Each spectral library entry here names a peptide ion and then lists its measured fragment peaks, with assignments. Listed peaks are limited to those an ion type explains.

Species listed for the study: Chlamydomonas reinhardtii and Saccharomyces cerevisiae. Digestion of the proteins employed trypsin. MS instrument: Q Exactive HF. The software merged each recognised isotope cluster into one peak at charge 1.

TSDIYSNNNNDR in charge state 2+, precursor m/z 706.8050
136.076;16 "immonium Y"
161.092;11 "a2"
171.077;10 "b2-H2O"
175.120;36 "y1"
189.088;13 "b2"
286.103;31 "b3-H2O"
304.114;72 "b3"
518.240;4 "y4"
632.270;5 "y5"
746.319;10 "y6"
833.349;75 "y7"
996.413;100 "y8"
1109.500;14 "y9"
1224.526;9 "y10"
Probability: 0.99

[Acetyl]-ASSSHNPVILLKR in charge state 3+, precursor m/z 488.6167
110.072;46 "immonium H"
114.055;19 "b1"
175.119;69 "y1"
201.089;10 "b2"
416.302;31 "y3"
529.381;61 "y4"
626.252;100 "b6"
642.466;83 "y5"
675.891;10 "y12(2+)"
822.373;12 "b8"
838.588;40 "y7"
952.630;19 "y8"
Probability: 0.99

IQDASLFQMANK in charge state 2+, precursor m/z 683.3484
101.071;19 "immonium Q"
120.081;100 "immonium F"
129.102;75 "y1-H2O"
130.087;30 "y1-NH3"
147.113;46 "y1"
225.124;19 "b2-NH3"
242.150;37 "b2"
244.131;13 "y2-NH3"
261.155;20 "y2"
332.191;13 "y3"
357.177;23 "b3"
463.230;16 "y4"
738.360;24 "y6"
851.442;13 "y7"
938.479;19 "y8"
1009.512;16 "y9"
1124.534;51 "y10"
1234.590;14 "y11-H2O"
Probability: 0.99